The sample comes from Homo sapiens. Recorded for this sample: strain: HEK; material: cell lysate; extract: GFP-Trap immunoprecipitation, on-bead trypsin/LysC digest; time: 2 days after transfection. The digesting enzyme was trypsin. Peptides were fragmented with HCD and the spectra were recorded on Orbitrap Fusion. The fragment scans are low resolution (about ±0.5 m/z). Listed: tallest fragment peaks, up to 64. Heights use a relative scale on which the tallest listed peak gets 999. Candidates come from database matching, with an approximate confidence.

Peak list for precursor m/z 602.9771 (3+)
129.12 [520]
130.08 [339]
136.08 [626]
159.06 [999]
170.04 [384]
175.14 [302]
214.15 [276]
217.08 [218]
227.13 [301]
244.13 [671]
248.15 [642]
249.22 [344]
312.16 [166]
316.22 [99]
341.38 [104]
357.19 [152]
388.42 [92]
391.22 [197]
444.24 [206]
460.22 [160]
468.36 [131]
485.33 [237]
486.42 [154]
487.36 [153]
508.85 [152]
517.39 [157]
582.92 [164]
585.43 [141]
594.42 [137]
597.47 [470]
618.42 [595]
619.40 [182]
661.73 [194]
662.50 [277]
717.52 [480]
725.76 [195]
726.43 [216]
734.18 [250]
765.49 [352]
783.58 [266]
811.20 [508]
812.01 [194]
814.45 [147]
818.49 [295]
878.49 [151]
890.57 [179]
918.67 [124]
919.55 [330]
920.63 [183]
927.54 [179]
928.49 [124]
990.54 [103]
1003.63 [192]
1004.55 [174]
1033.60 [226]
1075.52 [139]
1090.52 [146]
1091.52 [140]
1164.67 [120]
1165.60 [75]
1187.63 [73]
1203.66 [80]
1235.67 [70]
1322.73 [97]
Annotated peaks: 248.15 = y2, 618.42 = y5, 818.49 = y7, 919.55 = y8, 460.22 = y8++, 1033.60 = y9, 517.39 = y9++, 1164.67 = y10, 582.92 = y10++, 1235.67 = y11, 1322.73 = y12, 661.73 = y12++, 725.76 = y13++, 811.20 = y15++, 244.13 = b2, 357.19 = b3, 485.33 = b4, 129.12 = y1-H2O, 159.06 = W immonium, 619.40 = y5 isotope, 920.63 = y8 isotope, 1165.60 = y10 isotope
Matches:
#1 WGIQSAMNTSIVRDTK [0.99]
Mods: none
Formula: C77H127N23O25S
Calculated monoisotopic mass: 1805.9094 Da
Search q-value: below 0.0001
Protein match: DnaJ homolog subfamily C member 11 (DNAJC11, Q9NVH1)
Location: 274-289
Organism: Homo sapiens
Order not shown by the fragments: S10-I11, V12-D14, T15-K16